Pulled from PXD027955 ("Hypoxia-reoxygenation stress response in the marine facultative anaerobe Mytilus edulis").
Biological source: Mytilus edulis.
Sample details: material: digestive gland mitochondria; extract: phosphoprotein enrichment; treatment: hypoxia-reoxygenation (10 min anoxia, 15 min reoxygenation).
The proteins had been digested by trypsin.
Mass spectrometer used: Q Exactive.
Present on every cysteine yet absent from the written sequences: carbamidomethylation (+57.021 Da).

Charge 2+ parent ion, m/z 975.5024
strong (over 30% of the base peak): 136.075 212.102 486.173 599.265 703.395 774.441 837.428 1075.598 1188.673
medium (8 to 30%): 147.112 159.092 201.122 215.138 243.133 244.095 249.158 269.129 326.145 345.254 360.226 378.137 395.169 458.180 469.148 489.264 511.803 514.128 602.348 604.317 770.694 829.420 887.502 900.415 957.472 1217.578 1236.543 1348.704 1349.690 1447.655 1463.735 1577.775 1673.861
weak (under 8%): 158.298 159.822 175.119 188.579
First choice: YLPNNCITSIATLENVK (confident, 99%)
PTMs: only the fixed ones | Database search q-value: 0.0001 | Protein: RUN domain-containing protein 3A,RUN domain-containing protein 3B (MEDL_37965, A0A8S3SVL1) | Protein positions: 88-104 | Protein's organism: Mytilus edulis | Measured neutral mass: 1948.990 Da | Residues the ladder does not order: Y1-L2, P3-N5, T8-I10, N15-V16
Assignments:
m/z 136.075: immonium Y
m/z 147.112: y1
m/z 201.122: internal-SI
m/z 212.102: internal-PN
m/z 215.138: internal-IT
m/z 243.133: internal-LE
m/z 249.158: a2
m/z 326.145: internal-PNN
m/z 360.226: y3
m/z 486.173: internal-PNNC
m/z 489.264: y4
m/z 602.348: y5
m/z 703.395: y6
m/z 774.441: y7
m/z 837.428: y15^2
m/z 1075.598: y10
m/z 1188.673: y11
m/z 1348.704: y12
m/z 1673.861: y15